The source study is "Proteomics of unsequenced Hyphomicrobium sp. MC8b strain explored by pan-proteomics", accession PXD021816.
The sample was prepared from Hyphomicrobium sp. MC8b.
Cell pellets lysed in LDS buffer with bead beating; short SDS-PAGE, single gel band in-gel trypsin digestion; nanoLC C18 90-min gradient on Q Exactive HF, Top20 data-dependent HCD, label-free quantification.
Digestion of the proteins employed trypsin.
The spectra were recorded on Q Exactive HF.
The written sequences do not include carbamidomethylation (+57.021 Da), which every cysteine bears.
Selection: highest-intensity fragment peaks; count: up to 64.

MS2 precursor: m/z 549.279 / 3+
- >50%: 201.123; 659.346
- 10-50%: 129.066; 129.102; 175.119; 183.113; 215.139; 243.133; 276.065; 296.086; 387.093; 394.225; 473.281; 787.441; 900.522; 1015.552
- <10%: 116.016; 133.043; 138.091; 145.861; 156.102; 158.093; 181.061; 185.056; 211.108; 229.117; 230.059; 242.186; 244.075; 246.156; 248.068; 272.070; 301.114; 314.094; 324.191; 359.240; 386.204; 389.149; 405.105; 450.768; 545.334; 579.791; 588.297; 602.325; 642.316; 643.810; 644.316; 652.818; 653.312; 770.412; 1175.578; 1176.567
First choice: EVLECDLKGENIAR
Confidence: 99%
Modified residues: only the fixed ones
Calculated mass: 1644.8141 Da
Intensity explained: 74%
Backbone bonds with an ion: 12 of 13
Neutral mass: 1644.815 Da
Annotation: 175.119 = y1, 246.156 = y2, 359.240 = y3, 473.281 = y4, 602.325 = y5, 659.346 = y6, 787.441 = y7, 394.225 = y7 2+, 900.522 = y8, 450.768 = y8 2+, 1015.552 = y9, 1175.578 = y10, 588.297 = y10 2+, 652.818 = y11 2+, 229.117 = b2, 158.093 = y1-NH3, 642.316 = y6-NH3, 770.412 = y7-NH3, 643.810 = y11-H2O 2+, 211.108 = b2-H2O, 324.191 = b3-H2O, 201.123 = a2, 215.139 = internal-LE-CO, 242.186 = internal-LK, 243.133 = internal-LE, 248.068 = internal-CD-CO, 276.065 = internal-CD, 301.114 = internal-GEN, 387.093 = internal-ECD-H2O, 389.149 = internal-CDL, 405.105 = internal-ECD, 133.043 = immonium C(cam), 644.316 = y11-H2O 2+ isotope